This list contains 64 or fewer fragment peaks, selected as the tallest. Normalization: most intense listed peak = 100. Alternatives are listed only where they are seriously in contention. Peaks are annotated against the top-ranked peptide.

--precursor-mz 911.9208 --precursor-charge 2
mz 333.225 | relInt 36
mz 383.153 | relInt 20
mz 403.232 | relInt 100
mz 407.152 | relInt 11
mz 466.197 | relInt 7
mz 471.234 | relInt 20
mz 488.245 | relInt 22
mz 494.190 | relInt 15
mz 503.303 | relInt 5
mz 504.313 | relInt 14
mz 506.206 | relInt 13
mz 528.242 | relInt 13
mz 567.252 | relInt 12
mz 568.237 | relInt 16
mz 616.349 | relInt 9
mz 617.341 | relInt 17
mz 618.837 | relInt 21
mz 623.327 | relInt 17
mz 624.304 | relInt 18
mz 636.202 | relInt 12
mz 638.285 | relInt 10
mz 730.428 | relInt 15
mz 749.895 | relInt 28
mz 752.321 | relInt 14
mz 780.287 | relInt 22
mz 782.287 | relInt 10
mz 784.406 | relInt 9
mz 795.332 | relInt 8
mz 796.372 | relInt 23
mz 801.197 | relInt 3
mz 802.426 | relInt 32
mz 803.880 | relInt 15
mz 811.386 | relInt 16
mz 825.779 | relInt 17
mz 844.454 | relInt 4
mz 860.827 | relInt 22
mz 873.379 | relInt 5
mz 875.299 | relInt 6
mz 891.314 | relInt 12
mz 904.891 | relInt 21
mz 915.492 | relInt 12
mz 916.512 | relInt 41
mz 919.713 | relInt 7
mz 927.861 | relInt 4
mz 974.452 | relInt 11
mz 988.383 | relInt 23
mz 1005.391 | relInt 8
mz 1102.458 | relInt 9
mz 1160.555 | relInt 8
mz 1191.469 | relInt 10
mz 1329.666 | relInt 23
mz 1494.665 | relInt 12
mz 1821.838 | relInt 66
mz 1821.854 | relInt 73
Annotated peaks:
403.232	y4
616.349	y6 +NV
802.426	y7 +W
1329.666	y12
494.190	b4
780.287	b7 +GDN
891.314	b8-NH3
466.197	a4
Rank 1: SDYQGDNQIWNVAQGK
Estimated probability: 0.90
Theoretical neutral mass: 1821.8282 Da
Error: -0.6 ppm
Cleavages seen: 5 of 15
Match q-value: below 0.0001
Taxon: Flavobacterium johnsoniae
Residues whose order the peaks leave open: S1-Q4, G5-N7, Q8-I9, N11-V12, A13-K16

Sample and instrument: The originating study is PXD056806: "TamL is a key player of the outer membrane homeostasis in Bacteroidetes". Organism of origin: Flavobacterium johnsoniae. The sample: medium: CYE medium. Digestion enzyme: trypsin. Instrument = timsTOF Pro.